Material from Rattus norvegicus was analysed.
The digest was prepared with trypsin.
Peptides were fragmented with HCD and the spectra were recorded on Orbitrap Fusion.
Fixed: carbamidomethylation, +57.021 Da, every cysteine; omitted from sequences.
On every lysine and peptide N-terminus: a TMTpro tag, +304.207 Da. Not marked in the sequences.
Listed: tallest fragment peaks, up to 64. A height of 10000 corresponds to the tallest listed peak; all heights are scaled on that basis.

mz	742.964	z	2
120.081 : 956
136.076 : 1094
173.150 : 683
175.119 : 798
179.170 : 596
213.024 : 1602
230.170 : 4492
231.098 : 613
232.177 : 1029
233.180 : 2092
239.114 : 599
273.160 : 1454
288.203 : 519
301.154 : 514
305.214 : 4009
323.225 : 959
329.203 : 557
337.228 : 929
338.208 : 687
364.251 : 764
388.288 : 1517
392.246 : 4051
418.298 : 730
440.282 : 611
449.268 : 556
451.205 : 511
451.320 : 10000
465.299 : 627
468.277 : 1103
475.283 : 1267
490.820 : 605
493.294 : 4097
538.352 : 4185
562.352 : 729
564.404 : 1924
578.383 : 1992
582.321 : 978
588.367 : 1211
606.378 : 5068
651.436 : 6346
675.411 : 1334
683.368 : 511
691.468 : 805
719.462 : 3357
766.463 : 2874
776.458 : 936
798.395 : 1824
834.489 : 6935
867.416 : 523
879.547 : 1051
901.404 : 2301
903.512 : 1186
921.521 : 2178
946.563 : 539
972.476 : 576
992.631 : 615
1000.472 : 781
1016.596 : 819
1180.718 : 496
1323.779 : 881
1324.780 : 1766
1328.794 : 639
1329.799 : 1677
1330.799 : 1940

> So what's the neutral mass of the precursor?
In daltons, 1483.913, from (m/z − 1.00728) × 2.

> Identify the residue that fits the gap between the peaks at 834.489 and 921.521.
The gap is 87.032, which matches serine (S), residue mass 87.032.

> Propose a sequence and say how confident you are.
STLVESLK
P(correct): 99%
Other contenders: nothing close

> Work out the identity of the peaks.
451.320	y(1)
564.404	y(2)
651.436	y(3)
879.547	y(5)
992.631	y(6)
392.246	b(1)
493.294	b(2)
606.378	b(3)
834.489	b(5)
921.521	b(6)
475.283	b(2)-H2O
588.367	b(3)-H2O
903.512	b(6)-H2O
1016.596	b(7)-H2O
364.251	a(1)
465.299	a(2)
578.383	a(3)
305.214	tag ion

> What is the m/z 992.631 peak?
m/z 992.631 is due to y(6), that is, the last 6 residues (LVESLK), charge 1+.